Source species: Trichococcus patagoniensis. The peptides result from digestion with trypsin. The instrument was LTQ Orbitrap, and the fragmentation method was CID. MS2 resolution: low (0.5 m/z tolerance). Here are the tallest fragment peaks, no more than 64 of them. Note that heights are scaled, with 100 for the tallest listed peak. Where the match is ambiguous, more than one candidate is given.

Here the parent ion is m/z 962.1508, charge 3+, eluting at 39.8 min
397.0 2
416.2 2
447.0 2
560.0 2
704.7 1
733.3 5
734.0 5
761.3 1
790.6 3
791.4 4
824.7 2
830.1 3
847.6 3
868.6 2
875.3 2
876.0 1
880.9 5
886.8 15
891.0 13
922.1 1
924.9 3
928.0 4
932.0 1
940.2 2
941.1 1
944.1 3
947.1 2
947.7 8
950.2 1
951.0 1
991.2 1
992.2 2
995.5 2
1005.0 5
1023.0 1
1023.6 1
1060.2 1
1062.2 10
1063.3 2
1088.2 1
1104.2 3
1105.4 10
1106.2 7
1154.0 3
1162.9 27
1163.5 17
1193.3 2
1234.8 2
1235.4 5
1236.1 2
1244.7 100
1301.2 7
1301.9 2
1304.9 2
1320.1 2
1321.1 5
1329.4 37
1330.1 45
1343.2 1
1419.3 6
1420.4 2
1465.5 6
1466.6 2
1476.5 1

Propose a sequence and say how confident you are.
{"LIGLYDSNDISLDGPTSKSFTEDVAAR": "confident, 99%"}

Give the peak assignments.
[(1244.7, "y23 2+"), (1330.1, "y25 2+"), (1162.9, "y22 2+"), (886.8, "y25 3+"), (891.0, "y17 2+"), (1062.2, "y20 2+"), (1105.4, "y21 2+"), (947.7, "y18 2+"), (1301.2, "y24 2+"), (1005.0, "y19 2+"), (733.3, "y14 2+"), (847.6, "y16 2+"), (1154.0, "y22-H2O 2+"), (995.5, "y9")]

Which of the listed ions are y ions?
y9, y14, y16, y17, y18, y19, y20, y21, y22, y23, y24 and y25.

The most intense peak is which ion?
The ion y23 2+ gives the peak at m/z 1244.7; it corresponds to the last 23 residues (YDSNDISLDGPTSKSFTEDVAAR), charge 2+.